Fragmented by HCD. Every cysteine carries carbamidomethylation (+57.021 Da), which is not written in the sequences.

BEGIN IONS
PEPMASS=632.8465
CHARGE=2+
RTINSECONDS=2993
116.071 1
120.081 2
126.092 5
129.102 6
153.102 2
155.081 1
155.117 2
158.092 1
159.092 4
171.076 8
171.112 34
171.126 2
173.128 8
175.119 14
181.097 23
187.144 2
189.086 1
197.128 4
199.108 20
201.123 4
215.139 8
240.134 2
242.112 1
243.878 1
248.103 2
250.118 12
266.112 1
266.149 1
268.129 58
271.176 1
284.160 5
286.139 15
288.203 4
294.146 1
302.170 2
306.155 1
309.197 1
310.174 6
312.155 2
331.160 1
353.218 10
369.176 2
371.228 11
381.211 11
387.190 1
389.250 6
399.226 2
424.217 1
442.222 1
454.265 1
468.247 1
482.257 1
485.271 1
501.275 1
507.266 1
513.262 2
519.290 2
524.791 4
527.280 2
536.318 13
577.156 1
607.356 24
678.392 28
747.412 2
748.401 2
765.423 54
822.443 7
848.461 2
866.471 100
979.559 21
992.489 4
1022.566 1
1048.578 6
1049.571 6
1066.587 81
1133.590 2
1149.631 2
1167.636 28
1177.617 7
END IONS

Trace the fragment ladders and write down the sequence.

Precursor neutral mass is 1263.678 Da (m/z 632.8465, charge state 2+).

y-ion series, C-terminus onward, starting at 19.018 (water plus a proton):
y1 175.119: +156.101 = R
y2 288.203: +113.084 = L/I
y3 389.250: +101.047 = T
y4 536.318: +147.068 = F
y5 607.356: +71.038 = A
y6 678.392: +71.036 = A
y7 765.423: +87.031 = S
y8 866.471: +101.048 = T
y9 979.559: +113.088 = L/I
y10 1066.587: +87.028 = S
y11 1167.636: +101.049 = T
MH+ - last y ion: 97.05 = P

b series | from N-terminus | start H+ (1.007):
b2 199.108: +198.101 = possibly P + T (order not shown)
b3 286.139: +87.031 = S
b4 399.226: +113.087 = L/I

Matched to PTSITSAAFTLR, 1263.682 Da calc. Telling L from I takes more than these masses.

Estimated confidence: confident, 99%
Explained peaks: 175.119 (y1), 288.203 (y2), 389.250 (y3), 536.318 (y4), 607.356 (y5), 678.392 (y6), 765.423 (y7), 866.471 (y8), 979.559 (y9), 1066.587 (y10), 1167.636 (y11), 199.108 (b2), 286.139 (b3), 399.226 (b4), 158.092 (y1-17), 271.176 (y2-17), 519.290 (y4-17), 747.412 (y7-18), 748.401 (y7-17), 848.461 (y8-18), 1048.578 (y10-18), 524.791 (y10-18^2), 1149.631 (y11-18), 181.097 (b2-18), 268.129 (b3-18), 381.211 (b4-18), 482.257 (b5-18), 171.112 (a2), 371.228 (a4), 171.076 (internal TS-18), 173.128 (internal SI-28), 187.144 (internal IT-28), 189.086 (internal TS), 197.128 (internal IT-18), 201.123 (internal SI), 215.139 (internal IT), 284.160 (internal TSI-18), 302.170 (internal TSI), 331.160 (internal TSAA), 120.081 (imm F)